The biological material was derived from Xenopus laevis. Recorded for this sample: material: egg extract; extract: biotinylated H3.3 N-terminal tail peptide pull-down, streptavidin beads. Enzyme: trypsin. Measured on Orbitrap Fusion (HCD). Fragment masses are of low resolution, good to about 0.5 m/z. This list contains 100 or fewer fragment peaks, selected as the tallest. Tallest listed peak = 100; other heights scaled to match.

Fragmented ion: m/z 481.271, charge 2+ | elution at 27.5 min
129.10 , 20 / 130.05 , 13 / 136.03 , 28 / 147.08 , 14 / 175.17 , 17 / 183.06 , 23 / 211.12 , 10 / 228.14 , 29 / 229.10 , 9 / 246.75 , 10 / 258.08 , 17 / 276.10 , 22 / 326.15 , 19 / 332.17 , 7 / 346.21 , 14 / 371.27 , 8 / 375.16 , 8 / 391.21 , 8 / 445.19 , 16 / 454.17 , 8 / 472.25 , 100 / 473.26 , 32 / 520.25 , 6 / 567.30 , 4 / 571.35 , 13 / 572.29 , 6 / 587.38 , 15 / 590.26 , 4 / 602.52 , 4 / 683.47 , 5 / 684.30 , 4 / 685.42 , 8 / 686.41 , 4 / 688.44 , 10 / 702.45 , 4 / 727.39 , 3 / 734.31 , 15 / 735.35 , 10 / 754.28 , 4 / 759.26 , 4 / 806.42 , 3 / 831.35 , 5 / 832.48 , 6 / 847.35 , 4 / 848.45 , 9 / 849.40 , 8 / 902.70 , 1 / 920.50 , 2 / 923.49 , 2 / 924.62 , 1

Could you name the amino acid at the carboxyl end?
Residue: lysine (K).

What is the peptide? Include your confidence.
LNYVPVEK - 99%

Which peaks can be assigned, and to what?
{"y1-H2O": 129.10, "immonium Y": 136.03, "y1": 147.08, "b2-NH3": 211.12, "b2": 228.14, "y2-H2O": 258.08, "y2": 276.10, "y3": 375.16, "b3": 391.21, "y4-H2O": 454.17, "y5": 571.35, "y5 isotope": 572.29, "b5": 587.38, "b6": 686.41, "y6": 734.31, "y7-NH3": 831.35, "y7": 848.45}

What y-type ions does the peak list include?
y1, y2, y3, y5, y6 and y7.

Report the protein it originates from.
Probable ATP-dependent RNA helicase DDX46 (ddx46.L, A0A8J0UNW0), residues 926 to 933; number of other genes with the same peptide: 1.

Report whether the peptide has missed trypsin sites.
No.

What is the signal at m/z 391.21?
Ion b3 is the peak at m/z 391.21: the first 3 residues (LNY), charge 1+.